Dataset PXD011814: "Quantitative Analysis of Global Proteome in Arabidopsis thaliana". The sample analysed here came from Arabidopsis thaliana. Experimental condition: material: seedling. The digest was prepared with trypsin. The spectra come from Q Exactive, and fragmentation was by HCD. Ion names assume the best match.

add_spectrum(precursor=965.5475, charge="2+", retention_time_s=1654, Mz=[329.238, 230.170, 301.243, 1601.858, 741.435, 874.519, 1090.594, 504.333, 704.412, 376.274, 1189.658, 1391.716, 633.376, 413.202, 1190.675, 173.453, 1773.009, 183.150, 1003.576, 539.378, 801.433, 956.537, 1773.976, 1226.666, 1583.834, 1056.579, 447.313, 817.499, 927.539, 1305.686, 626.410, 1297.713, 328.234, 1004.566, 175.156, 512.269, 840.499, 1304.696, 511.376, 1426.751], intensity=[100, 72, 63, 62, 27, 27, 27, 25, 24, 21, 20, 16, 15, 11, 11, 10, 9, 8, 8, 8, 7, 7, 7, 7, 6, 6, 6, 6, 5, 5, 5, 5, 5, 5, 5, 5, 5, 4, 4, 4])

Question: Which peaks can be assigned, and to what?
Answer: y(1) = 376.274, y(2) = 447.313, y(3) = 504.333, y(4) = 633.376, y(5) = 704.412, y(6) = 817.499, y(7) = 874.519, y(8) = 1003.576, y(9) = 1090.594, y(10) = 1189.658, y(11) = 1304.696, y(12) = 1391.716, y(14) = 1601.858, y(14)^2 = 801.433, b(1) = 329.238, b(3) = 539.378, b(4) = 626.410, b(5) = 741.435, b(6) = 840.499, b(7) = 927.539, b(8) = 1056.579, b(10) = 1226.666, b(11) = 1297.713, b(12) = 1426.751, y(14)-H2O = 1583.834, a(1) = 301.243, a(3) = 511.376, precursor-H2O^2 = 956.537, int PISD = 413.202, int PISDV = 512.269, whole tag = 230.170

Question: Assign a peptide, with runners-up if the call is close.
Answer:
  (+229.16)-VPISDVSEGLAEGAK(+229.16) (99%)

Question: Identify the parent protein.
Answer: Acylamino-acid-releasing enzyme (AARE, Q84LM4), residues 497 to 511.

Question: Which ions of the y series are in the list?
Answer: y1, y2, y3, y4, y5, y6, y7, y8, y9, y10, y11, y12 and y14.

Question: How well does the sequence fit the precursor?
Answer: A theoretical m/z of 965.5485 puts the error at -1.0 ppm.